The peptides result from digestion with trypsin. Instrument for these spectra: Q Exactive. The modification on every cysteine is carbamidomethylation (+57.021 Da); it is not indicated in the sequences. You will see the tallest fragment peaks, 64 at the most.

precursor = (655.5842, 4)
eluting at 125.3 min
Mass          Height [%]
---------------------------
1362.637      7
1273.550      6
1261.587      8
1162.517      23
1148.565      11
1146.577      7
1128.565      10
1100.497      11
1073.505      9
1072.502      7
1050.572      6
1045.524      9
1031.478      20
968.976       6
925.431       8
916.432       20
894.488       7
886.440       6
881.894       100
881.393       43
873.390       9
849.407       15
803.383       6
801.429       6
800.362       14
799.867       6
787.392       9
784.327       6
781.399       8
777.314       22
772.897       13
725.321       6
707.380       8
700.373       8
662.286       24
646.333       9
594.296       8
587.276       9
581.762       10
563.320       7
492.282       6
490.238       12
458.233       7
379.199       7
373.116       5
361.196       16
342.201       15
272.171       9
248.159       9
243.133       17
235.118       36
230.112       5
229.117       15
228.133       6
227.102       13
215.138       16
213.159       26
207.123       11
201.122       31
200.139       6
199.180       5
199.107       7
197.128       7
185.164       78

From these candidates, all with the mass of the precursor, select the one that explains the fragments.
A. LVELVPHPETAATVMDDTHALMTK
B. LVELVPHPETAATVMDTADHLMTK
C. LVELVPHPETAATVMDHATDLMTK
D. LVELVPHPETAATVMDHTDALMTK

(A)
Matched b and y ion counts: 15 for A, 12 for B, 12 for C and 13 for D.

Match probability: 0.99
Matched peaks: a2 at 185.164, b2 at 213.159, y2 at 248.159, b3 at 342.201, y3 at 379.199, y4 at 492.282, y5 at 563.320, y10^2+ at 581.762, y6 at 700.373, y7 at 801.429, y15^2+ at 803.383, y17^2+ at 916.432, y9 at 1031.478, y10 at 1162.517, y11 at 1261.587, y12 at 1362.637